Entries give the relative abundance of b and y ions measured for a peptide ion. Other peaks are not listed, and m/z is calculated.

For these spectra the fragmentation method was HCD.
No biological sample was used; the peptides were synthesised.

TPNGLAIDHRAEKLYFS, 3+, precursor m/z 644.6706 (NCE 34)
* 106.050=0.133 = y_1
* 199.108=0.433 = b_2
* 253.118=0.633 = y_2
* 313.151=0.067 = b_3
* 370.172=0.233 = b_4
* 416.182=0.033 = y_3
* 483.256=0.133 = b_5
* 507.274=0.100 = y_8++
* 554.293=0.133 = b_6
* 575.804=1.000 = y_9++
* 633.317=0.133 = y_10++
* 638.326=0.100 = b_12++
* 657.361=0.167 = y_5
* 689.859=0.133 = y_11++
* 702.373=0.167 = b_13++
* 725.378=0.333 = y_12++
* 758.915=0.067 = b_14++
* 781.920=0.167 = y_13++
* 782.404=0.233 = b_8
* 810.431=0.300 = y_14++
* 867.452=0.367 = y_15++
* 915.979=0.067 = y_16++
* 1013.541=0.100 = y_8
* 1150.600=0.133 = y_9
* 1265.627=0.067 = y_10
* 1449.749=0.033 = y_12

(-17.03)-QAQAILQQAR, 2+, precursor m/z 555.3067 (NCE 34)
* 175.119=0.090 = y_1
* 183.076=0.060 = b_2
* 246.156=0.050 = y_2
* 311.135=1.000 = b_3
* 374.215=0.130 = y_3
* 382.172=0.580 = b_4
* 495.256=0.070 = b_5
* 502.273=0.310 = y_4
* 615.357=0.920 = y_5
* 728.441=0.310 = y_6
* 799.478=0.220 = y_7

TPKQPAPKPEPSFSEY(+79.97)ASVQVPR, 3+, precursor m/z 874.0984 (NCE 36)
* 175.119=0.500 = y_1
* 199.108=0.430 = b_2
* 228.134=0.160 = b_4++
* 272.172=0.860 = y_2
* 327.203=0.430 = b_3
* 371.240=0.310 = y_3
* 455.261=0.730 = b_4
* 499.299=0.350 = y_4
* 552.314=0.080 = b_5
* 598.367=0.260 = y_5
* 623.351=0.180 = b_6
* 685.399=0.570 = y_6
* 756.436=0.520 = y_7
* 773.851=0.500 = y_13++
* 886.898=0.200 = y_15++
* 950.946=0.110 = y_16++
* 999.466=1.000 = y_8
* 1034.991=0.140 = y_18++
* 1083.517=0.350 = y_19++
* 1128.509=0.160 = y_9
* 1215.541=0.740 = y_10
* 1362.609=0.210 = y_11
* 1449.641=0.150 = y_12
* 1546.694=0.430 = y_13
* 1772.789=0.160 = y_15

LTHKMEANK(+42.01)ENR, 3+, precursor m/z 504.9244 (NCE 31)
* 175.119=0.110 = y_1
* 215.139=0.220 = b_2
* 289.162=0.400 = y_2
* 294.659=0.150 = y_4++
* 351.680=0.080 = y_5++
* 352.198=0.070 = b_3
* 370.692=0.040 = b_6++
* 387.199=0.010 = y_6++
* 406.210=0.110 = b_7++
* 418.204=0.770 = y_3
* 463.232=0.020 = b_8++
* 480.293=0.040 = b_4
* 548.284=0.060 = b_9++
* 581.288=0.460 = y_9++
* 588.310=0.680 = y_4
* 611.333=0.070 = b_5
* 649.817=1.000 = y_10++
* 700.341=0.430 = y_11++
* 702.353=0.380 = y_5
* 740.376=0.060 = b_6
* 773.390=0.240 = y_6
* 811.413=0.100 = b_7
* 902.433=0.160 = y_7
* 925.456=0.100 = b_8
* 1033.473=0.500 = y_8
* 1161.568=0.170 = y_9

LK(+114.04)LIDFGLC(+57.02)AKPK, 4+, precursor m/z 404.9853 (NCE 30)
* 147.113=0.150 = y_1
* 244.166=0.610 = y_2
* 302.168=0.220 = y_5++
* 307.506=0.070 = y_8+++
* 356.229=0.480 = b_2
* 358.710=0.140 = y_6++
* 372.261=0.140 = y_3
* 387.221=0.440 = y_7++
* 443.298=0.300 = y_4
* 460.755=0.400 = y_8++
* 469.313=0.670 = b_3
* 518.268=0.390 = y_9++
* 574.810=0.070 = y_10++
* 582.397=0.080 = b_4
* 603.328=1.000 = y_5
* 631.352=0.030 = y_11++
* 697.424=0.100 = b_5
* 716.412=0.220 = y_6
* 773.434=0.730 = y_7
* 920.502=0.040 = y_8
* 1035.529=0.090 = y_9

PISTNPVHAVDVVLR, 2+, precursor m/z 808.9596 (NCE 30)
* 175.119=0.100 = y_1
* 211.144=0.170 = b_2
* 288.203=0.030 = y_2
* 298.176=0.130 = b_3
* 387.271=0.020 = y_3
* 399.224=0.080 = b_4
* 454.769=0.030 = y_8++
* 486.340=0.280 = y_4
* 513.267=0.180 = b_5
* 552.830=0.170 = y_10++
* 601.367=0.090 = y_5
* 609.851=0.130 = y_11++
* 660.375=0.250 = y_12++
* 700.435=0.110 = y_6
* 703.891=0.560 = y_13++
* 709.388=0.060 = b_7
* 760.433=0.070 = y_14++
* 771.472=0.290 = y_7
* 846.447=0.090 = b_8
* 908.531=0.400 = y_8
* 917.484=0.030 = b_9
* 1007.600=0.100 = y_9
* 1016.552=0.030 = b_10
* 1104.652=1.000 = y_10
* 1131.579=0.110 = b_11
* 1218.695=0.180 = y_11
* 1230.648=0.030 = b_12
* 1406.775=0.120 = y_13

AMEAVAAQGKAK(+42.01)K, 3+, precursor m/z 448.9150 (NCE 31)
* 147.113=0.190 = y_1
* 203.085=0.570 = b_2
* 287.190=0.010 = y_5++
* 317.218=0.160 = y_2
* 332.127=0.260 = b_3
* 351.219=0.120 = y_6++
* 386.737=0.430 = y_7++
* 388.255=0.220 = y_3
* 403.165=0.040 = b_4
* 422.256=1.000 = y_8++
* 471.790=0.560 = y_9++
* 507.309=0.530 = y_10++
* 516.350=0.080 = y_4
* 571.830=0.560 = y_11++
* 573.372=0.790 = y_5
* 637.350=0.060 = y_12++
* 701.430=0.360 = y_6
* 772.468=0.710 = y_7
* 843.505=0.900 = y_8
* 942.573=0.140 = y_9
* 1013.610=0.040 = y_10

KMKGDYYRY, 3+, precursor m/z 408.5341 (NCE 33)
* 182.081=0.050 = y_1
* 251.126=0.010 = y_3++
* 260.143=0.110 = b_2
* 280.647=0.010 = b_5++
* 332.658=0.010 = y_4++
* 338.182=0.520 = y_2
* 445.259=0.010 = b_4
* 482.730=0.230 = y_7++
* 501.246=1.000 = y_3
* 548.250=0.110 = y_8++
* 560.286=0.020 = b_5
* 664.309=0.550 = y_4
* 779.336=0.110 = y_5
* 836.357=0.900 = y_6
* 964.452=0.130 = y_7

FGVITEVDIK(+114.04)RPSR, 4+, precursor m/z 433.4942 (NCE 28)
* 175.119=0.030 = y_1
* 205.097=0.100 = b_2
* 304.166=0.150 = b_3
* 329.189=0.020 = y_7+++
* 359.204=0.060 = y_3
* 362.212=0.080 = y_8+++
* 379.225=0.060 = y_5++
* 417.250=0.060 = b_4
* 435.767=0.290 = y_6++
* 438.909=0.040 = y_10+++
* 476.604=0.040 = y_11+++
* 493.281=1.000 = y_7++
* 518.297=0.030 = b_5
* 542.815=0.630 = y_8++
* 607.336=0.380 = y_9++
* 647.340=0.070 = b_6
* 657.860=0.600 = y_10++
* 714.402=0.190 = y_11++

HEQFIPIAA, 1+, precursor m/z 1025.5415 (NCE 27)
* 267.109=0.110 = b_2
* 371.229=0.080 = y_4
* 395.167=0.100 = b_3
* 484.313=0.020 = y_5
* 542.236=0.390 = b_4
* 655.320=1.000 = b_5
* 752.373=0.030 = b_6
* 865.457=0.080 = b_7
* 936.494=0.120 = b_8

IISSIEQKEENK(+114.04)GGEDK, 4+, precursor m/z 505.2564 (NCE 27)
* 147.113=0.200 = y_1
* 227.175=0.240 = b_2
* 262.140=0.110 = y_2
* 374.185=0.060 = y_6++
* 391.182=0.050 = y_3
* 505.267=1.000 = b_12+++
* 539.929=0.190 = y_13+++
* 568.939=0.130 = y_14+++
* 597.950=0.970 = y_15+++
* 624.297=0.380 = y_10++
* 635.645=0.180 = y_16+++
* 636.328=0.170 = b_11++
* 688.326=0.300 = y_11++
* 752.847=0.890 = y_12++
* 809.389=0.510 = y_13++
* 852.905=0.350 = y_14++
* 896.421=0.270 = y_15++

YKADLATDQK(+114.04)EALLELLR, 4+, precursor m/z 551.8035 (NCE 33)
* 175.119=0.160 = y_1
* 201.147=0.020 = y_3++
* 288.203=0.150 = y_2
* 292.166=0.080 = b_2
* 322.211=0.080 = y_5++
* 363.203=0.010 = b_3
* 401.287=0.400 = y_3
* 439.716=0.010 = b_8++
* 478.230=0.100 = b_4
* 530.330=1.000 = y_4
* 591.314=0.150 = b_5
* 599.861=0.050 = y_9++
* 624.815=0.010 = b_10++
* 643.414=0.660 = y_5
* 662.351=0.170 = b_6
* 663.891=0.020 = y_10++
* 689.336=0.080 = b_11++
* 721.404=0.030 = y_11++
* 724.854=0.170 = b_12++
* 756.498=0.150 = y_6
* 763.398=0.080 = b_7
* 771.928=0.030 = y_12++
* 781.396=0.140 = b_13++
* 827.535=0.100 = y_7
* 878.425=0.080 = b_8
* 956.578=0.090 = y_8
* 1006.484=0.060 = b_9
* 1198.715=0.030 = y_9